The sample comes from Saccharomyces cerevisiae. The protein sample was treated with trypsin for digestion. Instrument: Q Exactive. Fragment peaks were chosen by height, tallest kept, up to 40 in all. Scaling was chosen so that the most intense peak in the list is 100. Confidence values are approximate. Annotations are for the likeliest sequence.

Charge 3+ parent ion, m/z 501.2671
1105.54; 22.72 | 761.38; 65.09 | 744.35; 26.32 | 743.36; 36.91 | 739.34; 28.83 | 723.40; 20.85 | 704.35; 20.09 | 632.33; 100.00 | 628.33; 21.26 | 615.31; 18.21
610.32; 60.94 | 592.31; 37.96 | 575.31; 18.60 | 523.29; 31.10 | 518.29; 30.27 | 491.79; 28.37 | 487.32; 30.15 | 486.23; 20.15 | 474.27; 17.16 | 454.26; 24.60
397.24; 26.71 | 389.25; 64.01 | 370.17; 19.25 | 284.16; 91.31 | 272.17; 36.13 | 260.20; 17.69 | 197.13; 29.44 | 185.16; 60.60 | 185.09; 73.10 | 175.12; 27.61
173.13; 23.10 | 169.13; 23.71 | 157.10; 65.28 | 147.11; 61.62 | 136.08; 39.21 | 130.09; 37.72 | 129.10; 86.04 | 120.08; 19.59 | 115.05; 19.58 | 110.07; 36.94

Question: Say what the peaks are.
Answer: 147.11: y1 | 389.25: y2 | 518.29: y3 | 632.33: y4 | 761.38: y5 | 1105.54: y9 | 185.09: b2 | 284.16: b3 | 397.24: b4 | 454.26: b5 | 628.33: b7 | 129.10: y1-H2O | 130.09: y1-NH3 | 615.31: y4-NH3 | 743.36: y5-H2O | 744.35: y5-NH3 | 523.29: b6-H2O | 610.32: b7-H2O | 723.40: b8-H2O | 157.10: a2 | 169.13: internal PV-CO | 197.13: internal PV | 486.23: internal NEK[GG]

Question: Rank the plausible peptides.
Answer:
1) SPVIGSSLENEK[GG]K, 0.90

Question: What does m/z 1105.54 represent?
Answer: m/z 1105.54 is assigned as y9, that is, the last 9 residues (GSSLENEKK), charge 1+.

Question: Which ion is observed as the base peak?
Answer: m/z 632.33, ion y4, the last 4 residues (NEKK), charge 1+.

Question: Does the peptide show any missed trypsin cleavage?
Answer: No, none.